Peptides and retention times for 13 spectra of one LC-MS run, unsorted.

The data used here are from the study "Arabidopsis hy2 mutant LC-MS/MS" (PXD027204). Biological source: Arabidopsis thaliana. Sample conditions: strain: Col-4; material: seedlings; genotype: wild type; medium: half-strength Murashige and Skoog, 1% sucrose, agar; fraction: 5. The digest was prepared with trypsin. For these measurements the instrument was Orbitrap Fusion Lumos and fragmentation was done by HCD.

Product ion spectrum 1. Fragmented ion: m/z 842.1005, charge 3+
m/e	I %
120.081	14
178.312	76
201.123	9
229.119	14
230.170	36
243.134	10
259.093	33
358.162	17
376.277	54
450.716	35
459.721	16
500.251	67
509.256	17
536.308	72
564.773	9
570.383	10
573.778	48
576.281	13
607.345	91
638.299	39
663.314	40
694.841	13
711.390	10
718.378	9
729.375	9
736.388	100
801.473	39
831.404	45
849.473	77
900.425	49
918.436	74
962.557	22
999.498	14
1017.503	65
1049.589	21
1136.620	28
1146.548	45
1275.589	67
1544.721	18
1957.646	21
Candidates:
1. [+229.1629]-WC[+57.0215]SPASVEELSSLLEAC[+57.0215]K[+229.1629], very strong
What each peak is:
  736.388 y4
  607.345 y3
  849.473 y5
  918.436 b6
  536.308 y2
  1275.589 b9
  1017.503 b7
  376.277 y1
  900.425 b6-H2O
  831.404 b5
  1146.548 b8
  663.314 b3
  230.170 tag ion
  259.093 internal EE
  1136.620 y8
  962.557 y6
  1049.589 y7
  1544.721 b12-H2O
  358.162 internal VEE
  229.119 internal VE
  999.498 b7-H2O
  576.281 b2
  243.134 internal EL
  718.378 y4-H2O
  201.123 internal LS
RT: 107.7 min

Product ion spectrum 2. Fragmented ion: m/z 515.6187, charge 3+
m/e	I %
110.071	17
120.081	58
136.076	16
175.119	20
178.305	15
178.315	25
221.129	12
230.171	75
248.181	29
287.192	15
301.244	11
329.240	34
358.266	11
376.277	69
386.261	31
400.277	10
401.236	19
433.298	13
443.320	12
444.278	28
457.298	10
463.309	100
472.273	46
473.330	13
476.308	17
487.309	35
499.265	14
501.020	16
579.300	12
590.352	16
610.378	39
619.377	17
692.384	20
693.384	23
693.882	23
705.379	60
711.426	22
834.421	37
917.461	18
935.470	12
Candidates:
1. [+229.1629]-VFNDETFSK[+229.1629], very strong
What each peak is:
  463.309 y2
  230.171 tag ion
  376.277 y1
  705.379 b4
  120.081 imm. F
  610.378 y3
  834.421 b5
  329.240 b1
  711.426 y4
  917.461 b6-H2O
  476.308 b2
  590.352 b3
  935.470 b6
  358.266 y1-H2O
  301.244 a1
RT: 69.0 min

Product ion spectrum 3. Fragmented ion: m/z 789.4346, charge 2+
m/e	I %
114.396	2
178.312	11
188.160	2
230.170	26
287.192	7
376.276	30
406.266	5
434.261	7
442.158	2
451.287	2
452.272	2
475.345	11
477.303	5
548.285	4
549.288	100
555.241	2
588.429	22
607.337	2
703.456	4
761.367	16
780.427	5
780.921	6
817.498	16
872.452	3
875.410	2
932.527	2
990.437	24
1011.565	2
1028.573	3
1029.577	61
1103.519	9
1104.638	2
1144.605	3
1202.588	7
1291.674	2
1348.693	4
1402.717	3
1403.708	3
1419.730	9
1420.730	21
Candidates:
1. [+229.1629]-GFDPDNDLVK[+229.1629], very strong
What each peak is:
  549.288 b3
  1029.577 y7
  376.276 y1
  230.170 tag ion
  990.437 b7
  588.429 y3
  817.498 y5
  761.367 b5
  475.345 y2
  1103.519 b8
  1202.588 b9
  434.261 b2
  287.192 b1
  780.921 parent-NH3^2
  406.266 a2
  780.427 parent-H2O^2
  703.456 y4
  1144.605 y8
  1011.565 y7-H2O
  442.158 internal DPDN
  1291.674 y9
  875.410 b6
  555.241 internal PDNDL
  932.527 y6
RT: 65.6 min

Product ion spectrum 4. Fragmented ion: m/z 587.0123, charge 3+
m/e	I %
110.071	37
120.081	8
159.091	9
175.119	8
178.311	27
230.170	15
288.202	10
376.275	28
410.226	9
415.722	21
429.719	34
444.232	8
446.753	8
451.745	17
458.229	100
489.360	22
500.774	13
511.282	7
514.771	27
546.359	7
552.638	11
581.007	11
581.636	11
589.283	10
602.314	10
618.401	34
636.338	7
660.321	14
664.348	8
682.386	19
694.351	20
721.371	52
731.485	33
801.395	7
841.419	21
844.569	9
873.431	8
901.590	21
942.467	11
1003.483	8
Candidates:
1. [+229.1629]-EASFGHGLLEIK[+229.1629], very strong
What each peak is:
  458.229 b7^2
  721.371 b5
  110.071 imm. H
  429.719 b6^2
  618.401 y3
  731.485 y4
  376.275 y1
  514.771 b8^2
  489.360 y2
  901.590 y6
  230.170 tag ion
  581.007 parent-H2O^3
  844.569 y5
  664.348 b4
  120.081 imm. F
RT: 77.8 min

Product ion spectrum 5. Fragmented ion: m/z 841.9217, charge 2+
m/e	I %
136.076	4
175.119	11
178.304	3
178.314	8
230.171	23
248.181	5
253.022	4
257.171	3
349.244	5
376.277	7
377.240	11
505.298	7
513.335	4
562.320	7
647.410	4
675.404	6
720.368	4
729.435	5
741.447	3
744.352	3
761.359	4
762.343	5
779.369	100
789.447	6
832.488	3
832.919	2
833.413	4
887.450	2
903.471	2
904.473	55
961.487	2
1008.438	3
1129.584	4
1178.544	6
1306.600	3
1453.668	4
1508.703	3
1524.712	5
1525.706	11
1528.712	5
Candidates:
1. [+229.1629]-FQGINDPAGYSER, very strong
What each peak is:
  779.369 y7
  904.473 b6
  230.171 tag ion
  377.240 b1
  175.119 y1
  505.298 b2
  562.320 b3
  675.404 b4
  789.447 b5
  1178.544 y11
  762.343 y7-NH3
  349.244 a1
  1129.584 b9
  647.410 a4
  833.413 parent-NH3^2
  136.076 imm. Y
  761.359 y7-H2O
  1008.438 y9
  1306.600 y12
  832.919 parent-H2O^2
  887.450 b6-NH3
RT: 57.1 min

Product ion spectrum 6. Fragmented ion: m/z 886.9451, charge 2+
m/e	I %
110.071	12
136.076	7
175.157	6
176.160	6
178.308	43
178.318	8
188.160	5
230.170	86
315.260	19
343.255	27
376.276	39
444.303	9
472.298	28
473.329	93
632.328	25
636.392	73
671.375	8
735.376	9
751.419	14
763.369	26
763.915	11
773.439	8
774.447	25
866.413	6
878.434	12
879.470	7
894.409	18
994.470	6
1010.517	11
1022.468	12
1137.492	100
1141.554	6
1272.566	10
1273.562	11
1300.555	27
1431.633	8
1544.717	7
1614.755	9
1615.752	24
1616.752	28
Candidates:
1. [+229.1629]-LEC[+57.0215]MMQDYPK[+229.1629], very strong
What each peak is:
  1137.492 b7
  473.329 y2
  230.170 tag ion
  636.392 y3
  376.276 y1
  472.298 b2
  1300.555 b8
  343.255 b1
  763.369 b4
  632.328 b3
  315.260 a1
  894.409 b5
  751.419 y4
  878.434 parent-NH3^2
  1022.468 b6
  1273.562 a8 M+1
  1010.517 y6
  1272.566 a8
  444.303 a2
  735.376 a4
  879.470 y5
  136.076 imm. Y
  994.470 a6
  866.413 a5
  1141.554 y7
RT: 80.2 min

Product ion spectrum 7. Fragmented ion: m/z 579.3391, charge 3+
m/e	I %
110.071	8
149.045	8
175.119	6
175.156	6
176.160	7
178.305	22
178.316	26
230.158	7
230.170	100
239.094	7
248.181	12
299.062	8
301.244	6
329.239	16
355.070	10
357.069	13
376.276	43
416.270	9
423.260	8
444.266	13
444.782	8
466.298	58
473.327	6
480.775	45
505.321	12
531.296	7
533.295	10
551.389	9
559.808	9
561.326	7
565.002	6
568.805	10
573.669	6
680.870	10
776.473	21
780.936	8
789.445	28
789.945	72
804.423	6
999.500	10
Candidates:
1. [+229.1629]-K[+229.1629]EEDTGLEK[+229.1629], very strong
What each peak is:
  230.170 tag ion
  480.775 b4^2
  376.276 y1
  776.473 y5
  505.321 y2
  680.870 b8^2
  559.808 b6^2
  423.260 b3^2
  531.296 b5^2
  573.669 parent-NH3^3
RT: 32.6 min

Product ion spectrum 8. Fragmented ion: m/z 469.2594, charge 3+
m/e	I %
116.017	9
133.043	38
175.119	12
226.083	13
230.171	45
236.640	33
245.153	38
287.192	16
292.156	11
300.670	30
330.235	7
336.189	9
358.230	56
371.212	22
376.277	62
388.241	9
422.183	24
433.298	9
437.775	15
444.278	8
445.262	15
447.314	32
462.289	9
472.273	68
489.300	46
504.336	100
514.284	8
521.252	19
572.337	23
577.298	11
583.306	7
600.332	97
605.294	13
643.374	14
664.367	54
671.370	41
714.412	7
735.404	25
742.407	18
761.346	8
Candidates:
1. [+229.1629]-GANQAAC[+57.0215]GAK[+229.1629], very strong
What each peak is:
  504.336 y3
  600.332 b4
  472.273 b3
  376.277 y1
  358.230 b2
  664.367 y4
  230.171 tag ion
  671.370 b5
  133.043 imm. C(cam)
  447.314 y2
  735.404 y5
  572.337 a4
  742.407 b6
  287.192 b1
  643.374 a5
  444.278 a3
  583.306 b4-NH3
  714.412 a6
  330.235 a2
RT: 13.8 min

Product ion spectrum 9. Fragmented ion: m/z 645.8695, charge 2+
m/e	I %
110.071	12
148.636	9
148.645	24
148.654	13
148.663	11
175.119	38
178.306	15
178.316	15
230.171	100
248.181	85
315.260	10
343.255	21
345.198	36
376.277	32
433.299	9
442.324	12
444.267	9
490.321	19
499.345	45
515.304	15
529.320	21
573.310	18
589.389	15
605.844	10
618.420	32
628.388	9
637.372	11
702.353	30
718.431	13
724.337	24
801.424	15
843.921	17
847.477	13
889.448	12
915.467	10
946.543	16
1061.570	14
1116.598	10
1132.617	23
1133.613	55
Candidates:
1. [+229.1629]-DVEEVNK[+229.1629], very strong
What each peak is:
  230.171 tag ion
  345.198 b1
  376.277 y1
  702.353 b4
  490.321 y2
  573.310 b3
  946.543 y6
  589.389 y3
  801.424 b5
  718.431 y4
  847.477 y5
  915.467 b6
  444.267 b2
RT: 30.9 min

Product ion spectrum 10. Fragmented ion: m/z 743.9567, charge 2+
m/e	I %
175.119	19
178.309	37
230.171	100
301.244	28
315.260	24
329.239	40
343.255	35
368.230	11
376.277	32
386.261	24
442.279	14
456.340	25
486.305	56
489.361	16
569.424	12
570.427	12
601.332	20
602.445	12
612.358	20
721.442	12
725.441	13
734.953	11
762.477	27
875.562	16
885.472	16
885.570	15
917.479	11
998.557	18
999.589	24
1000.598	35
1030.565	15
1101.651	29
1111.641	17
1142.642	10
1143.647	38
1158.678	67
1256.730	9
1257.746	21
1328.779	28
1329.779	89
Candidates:
1. [+229.1629]-VGPEIC[+57.0215]LLK[+229.1629], very strong
What each peak is:
  230.171 tag ion
  1158.678 y8
  329.239 b1
  376.277 y1
  1101.651 y7
  301.244 a1
  762.477 y4
  386.261 b2
  612.358 b4
  998.557 b7
  1111.641 b8
  875.562 y5
  885.472 b6
  489.361 y2
  725.441 b5
  602.445 y3
  734.953 parent-H2O^2
Probable co-eluting peptide: [+229.1629]-IILTVDDTPIR, 2+, precursor 742.95. Ions: y1 175.119, b2 456.340, y4 486.305, b3 569.424, y5 601.332, b7 999.589, y10 1142.642
RT: 83.5 min

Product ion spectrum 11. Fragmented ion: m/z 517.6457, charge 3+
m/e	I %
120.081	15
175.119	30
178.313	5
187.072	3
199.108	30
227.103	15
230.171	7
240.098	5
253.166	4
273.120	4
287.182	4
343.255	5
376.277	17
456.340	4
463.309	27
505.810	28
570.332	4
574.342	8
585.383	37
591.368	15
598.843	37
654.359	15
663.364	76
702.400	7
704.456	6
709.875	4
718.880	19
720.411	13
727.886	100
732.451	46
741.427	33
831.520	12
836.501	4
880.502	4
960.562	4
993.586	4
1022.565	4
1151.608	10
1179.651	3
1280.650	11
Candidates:
1. [+229.1629]-ILEFVEQSK[+229.1629], very strong
What each peak is:
  732.451 b4
  585.383 b3
  463.309 y2
  376.277 y1
  591.368 y3
  120.081 imm. F
  720.411 y4
  831.520 b5
  574.342 y3-NH3
  230.171 tag ion
  702.400 y4-H2O
  704.456 a4
  343.255 b1
  456.340 b2
  287.182 y3-H2O^2
  960.562 b6
RT: 94.0 min

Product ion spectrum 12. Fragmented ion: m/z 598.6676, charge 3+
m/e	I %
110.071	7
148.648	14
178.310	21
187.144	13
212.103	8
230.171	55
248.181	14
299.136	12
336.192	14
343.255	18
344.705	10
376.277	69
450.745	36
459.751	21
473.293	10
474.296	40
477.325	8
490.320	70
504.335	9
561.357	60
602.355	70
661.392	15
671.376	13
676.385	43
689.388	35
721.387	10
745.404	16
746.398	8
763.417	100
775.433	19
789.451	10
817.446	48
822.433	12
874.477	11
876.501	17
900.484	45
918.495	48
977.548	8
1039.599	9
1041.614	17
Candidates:
1. [+229.1629]-IMQSQTLSDANK[+229.1629], very strong
What each peak is:
  763.417 y5
  490.320 y2
  602.355 b3
  376.277 y1
  561.357 y3
  230.171 tag ion
  918.495 b6
  817.446 b5
  900.484 b6-H2O
  676.385 y4
  474.296 b2
  689.388 b4
  343.255 b1
  876.501 y6
  745.404 y5-H2O
  671.376 b4-H2O
  789.451 a5
  473.293 y2-NH3
  977.548 y7
  746.398 y5-NH3
Probable co-eluting peptide: [+229.1629]-FNVANPTTGC[+57.0215]QK[+229.1629], 3+, precursor 598.99. Ions: y2 504.335, b4 661.392, y4 721.387, b5 775.433, y5 822.433
RT: 51.8 min

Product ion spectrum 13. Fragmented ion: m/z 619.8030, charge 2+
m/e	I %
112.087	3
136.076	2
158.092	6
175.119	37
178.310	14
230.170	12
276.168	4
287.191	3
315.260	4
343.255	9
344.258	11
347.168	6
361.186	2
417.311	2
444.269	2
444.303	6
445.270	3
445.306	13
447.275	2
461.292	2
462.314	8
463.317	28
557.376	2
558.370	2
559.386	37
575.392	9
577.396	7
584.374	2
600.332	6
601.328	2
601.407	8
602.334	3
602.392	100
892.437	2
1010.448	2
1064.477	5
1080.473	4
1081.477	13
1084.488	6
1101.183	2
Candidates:
1. [+229.1629]-GQGQYEGDR, strong
What each peak is:
  175.119 y1
  230.170 tag ion
  600.332 b4
  347.168 y3
  158.092 y1-NH3
  1064.477 b8
  112.087 imm. R-NH3
  287.191 b1
  136.076 imm. Y
  892.437 b6
RT: 11.1 min